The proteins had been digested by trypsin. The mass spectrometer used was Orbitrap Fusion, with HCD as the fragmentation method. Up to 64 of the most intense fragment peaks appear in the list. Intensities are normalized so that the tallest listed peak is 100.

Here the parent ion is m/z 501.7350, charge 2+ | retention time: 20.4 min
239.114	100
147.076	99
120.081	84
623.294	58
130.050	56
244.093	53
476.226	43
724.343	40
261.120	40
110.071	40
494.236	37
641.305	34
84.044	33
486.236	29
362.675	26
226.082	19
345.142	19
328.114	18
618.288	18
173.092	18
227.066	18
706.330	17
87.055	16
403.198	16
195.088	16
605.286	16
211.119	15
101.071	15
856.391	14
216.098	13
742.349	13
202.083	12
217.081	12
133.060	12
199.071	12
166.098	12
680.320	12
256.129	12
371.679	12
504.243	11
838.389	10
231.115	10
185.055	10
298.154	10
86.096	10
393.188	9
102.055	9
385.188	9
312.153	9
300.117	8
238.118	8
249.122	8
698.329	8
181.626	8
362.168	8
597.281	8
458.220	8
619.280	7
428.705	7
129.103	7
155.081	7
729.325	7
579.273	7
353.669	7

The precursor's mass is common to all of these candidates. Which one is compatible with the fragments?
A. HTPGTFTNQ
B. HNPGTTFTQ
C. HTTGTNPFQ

Candidate A.

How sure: 99%
Peak assignments:
239.114 b2
147.076 y1
120.081 Imm-F
623.294 b6-H2O
130.050 y1-NH3
244.093 y2-NH3
476.226 b5-H2O
724.343 b7-H2O
261.120 y2
110.071 Imm-H
494.236 b5
641.305 b6
84.044 Imm-Q-NH3
362.675 b7-H2O^2
345.142 y3-NH3
618.288 internal PGTFTN
87.055 Imm-N
403.198 internal PGTF
211.119 a2
101.071 Imm-Q
856.391 b8
216.098 internal TN
742.349 b7
256.129 internal TPG
371.679 b7^2
504.243 internal PGTFT
838.389 b8-H2O
231.115 internal TF-H2O
393.188 b4
312.153 b6-H2O^2
238.118 internal TPG-H2O
249.122 internal TF
362.168 y3
428.705 b8^2
155.081 internal PG